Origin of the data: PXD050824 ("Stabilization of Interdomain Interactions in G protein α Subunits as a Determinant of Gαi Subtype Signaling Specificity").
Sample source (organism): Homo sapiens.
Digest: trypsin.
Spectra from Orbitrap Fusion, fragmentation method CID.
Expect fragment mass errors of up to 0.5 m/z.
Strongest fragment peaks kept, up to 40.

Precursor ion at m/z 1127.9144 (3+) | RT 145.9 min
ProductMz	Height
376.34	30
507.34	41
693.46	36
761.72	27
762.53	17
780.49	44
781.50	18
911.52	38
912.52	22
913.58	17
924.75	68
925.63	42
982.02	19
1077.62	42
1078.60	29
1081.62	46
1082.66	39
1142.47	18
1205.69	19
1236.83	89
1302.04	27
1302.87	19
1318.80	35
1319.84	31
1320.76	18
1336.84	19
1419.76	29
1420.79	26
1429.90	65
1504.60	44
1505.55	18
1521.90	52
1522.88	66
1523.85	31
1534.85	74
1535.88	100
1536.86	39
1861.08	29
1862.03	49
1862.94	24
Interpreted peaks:
y1 +K(+229.16)	376.34
y2 +M	507.34
y3 +W	693.46
y4 +S	780.49
y5 +M	911.52
y7 +AV	1081.62
y11	1521.90
y11++	761.72
y14++ +PTQ	924.75
y15++ +D	982.02
b7	1077.62
b8 +Q	1205.69
b9 +I	1318.80
b10 +T	1419.76
b11 +D	1534.85
b14 +PTQ	1861.08
b21++	1302.04
b18-H2O++	1142.47
y4 13C	781.50
y5 13C	912.52
b7 13C	1078.60
y7 13C	1082.66
b9 13C	1319.84
b10 13C	1420.79
Best candidate: (+229.16)-NFPDQFVQITDPTQPETIAVMSWMK(+229.16) (prob. 0.99)
Molecular formula: C148[13C]8H239N33[15N]2O44S2 | Calculated monoisotopic mass: 3380.7191 Da | Explained intensity: 56% | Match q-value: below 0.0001 | Protein: Carboxypeptidase D (CPD, O75976) | Precursor neutral mass: 3380.721 Da | Order not fixed by the main ion series: N1-V7, P12-Q14, P15-I18, A19-V20